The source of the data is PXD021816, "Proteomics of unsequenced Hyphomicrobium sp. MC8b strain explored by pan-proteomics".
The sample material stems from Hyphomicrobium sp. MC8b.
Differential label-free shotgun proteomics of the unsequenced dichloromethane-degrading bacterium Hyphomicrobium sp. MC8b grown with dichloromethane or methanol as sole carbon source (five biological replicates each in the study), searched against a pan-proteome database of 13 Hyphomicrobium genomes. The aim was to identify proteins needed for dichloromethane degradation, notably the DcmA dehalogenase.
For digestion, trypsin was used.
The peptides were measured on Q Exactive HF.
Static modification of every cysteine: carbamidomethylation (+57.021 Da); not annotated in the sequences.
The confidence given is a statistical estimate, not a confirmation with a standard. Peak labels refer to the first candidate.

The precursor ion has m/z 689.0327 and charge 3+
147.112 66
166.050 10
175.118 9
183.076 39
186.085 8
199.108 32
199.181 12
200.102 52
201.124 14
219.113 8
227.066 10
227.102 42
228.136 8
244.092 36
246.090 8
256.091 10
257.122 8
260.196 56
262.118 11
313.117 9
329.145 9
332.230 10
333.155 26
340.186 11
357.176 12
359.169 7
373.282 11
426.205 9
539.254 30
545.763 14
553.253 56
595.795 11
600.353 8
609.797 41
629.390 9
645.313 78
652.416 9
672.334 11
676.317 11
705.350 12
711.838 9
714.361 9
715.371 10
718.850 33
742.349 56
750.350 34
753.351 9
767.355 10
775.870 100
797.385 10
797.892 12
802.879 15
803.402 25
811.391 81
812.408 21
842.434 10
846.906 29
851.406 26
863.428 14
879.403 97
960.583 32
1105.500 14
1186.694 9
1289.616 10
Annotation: {"147.112": "y1", "183.076": "b2-NH3", "186.085": "internal-NA", "199.108": "internal-PE-CO", "200.102": "b2", "219.113": "internal-AF", "227.102": "internal-PE", "257.122": "internal-NAA", "260.196": "y2", "262.118": "internal-FN", "329.145": "b3", "333.155": "internal-AFN", "340.186": "internal-PEL", "373.282": "y3", "553.253": "b9(2+)", "609.797": "b10(2+)", "629.390": "y6", "645.313": "b11(2+)", "672.334": "internal-PELAFN", "718.850": "b12(2+)", "742.349": "b6", "767.355": "b13-NH3(2+)", "775.870": "b13(2+)", "802.879": "b14-NH3(2+)", "811.391": "b14(2+)", "846.906": "b15(2+)", "851.406": "a7", "879.403": "b7", "960.583": "y9", "1105.500": "b9", "1289.616": "b11"}
Possible sequences:
#1 AQEEQRHPELAFNAALLK	99%
Modifications: none | Elemental formula: C91H145N27O28 | Matched intensity: 71% | Precursor neutral mass: 2064.076 Da | Residues the ladder does not order: A1-Q2, E4-R6, P8-E9